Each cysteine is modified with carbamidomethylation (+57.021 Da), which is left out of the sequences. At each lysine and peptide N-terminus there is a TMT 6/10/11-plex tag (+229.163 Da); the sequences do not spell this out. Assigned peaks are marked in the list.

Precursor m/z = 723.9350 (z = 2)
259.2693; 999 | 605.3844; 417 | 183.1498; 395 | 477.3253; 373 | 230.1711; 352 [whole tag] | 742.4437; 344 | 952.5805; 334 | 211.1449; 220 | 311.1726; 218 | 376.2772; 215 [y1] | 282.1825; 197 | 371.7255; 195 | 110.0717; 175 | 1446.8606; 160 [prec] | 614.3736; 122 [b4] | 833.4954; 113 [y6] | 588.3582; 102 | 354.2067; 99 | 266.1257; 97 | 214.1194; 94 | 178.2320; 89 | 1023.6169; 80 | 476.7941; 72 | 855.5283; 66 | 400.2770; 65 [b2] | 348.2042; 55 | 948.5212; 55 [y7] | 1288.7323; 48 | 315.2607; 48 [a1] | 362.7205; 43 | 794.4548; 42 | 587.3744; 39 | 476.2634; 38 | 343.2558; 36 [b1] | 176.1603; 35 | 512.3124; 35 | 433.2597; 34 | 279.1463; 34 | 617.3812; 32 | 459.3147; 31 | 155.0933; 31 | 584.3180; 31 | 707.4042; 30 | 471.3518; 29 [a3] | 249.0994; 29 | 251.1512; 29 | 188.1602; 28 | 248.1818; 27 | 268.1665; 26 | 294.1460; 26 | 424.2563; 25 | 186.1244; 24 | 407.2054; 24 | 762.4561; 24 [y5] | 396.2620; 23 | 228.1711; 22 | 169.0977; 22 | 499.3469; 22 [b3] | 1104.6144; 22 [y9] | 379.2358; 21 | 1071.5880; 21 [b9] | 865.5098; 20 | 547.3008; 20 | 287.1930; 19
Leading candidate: IGVN[Deamidated]AGSLEK (prob. 85%)
Chemical formula: C58[13C]8H113N13[15N]2O20
Calculated mass: 1445.8495 Da
Intensity explained: 19%
Backbone bonds with an ion: 6 of 9
Source protein: 4-hydroxy-3-methylbut-2-en-1-yl diphosphate synthase (flavodoxin) (ispG, P54482)
Protein positions: 134-143
Protein's organism: Bacillus subtilis
Observed mass: 1445.855 Da
Order taken from the database: G6-E9

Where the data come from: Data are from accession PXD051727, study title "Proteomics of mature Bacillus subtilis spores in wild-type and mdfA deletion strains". Material from Bacillus subtilis PY79 was analysed. Experimental condition: strain: PY79; material: mature spores; extract: high pH reversed-phase peptide fraction; fraction: 4. Digestion: trypsin. Analysis was carried out on Orbitrap Fusion.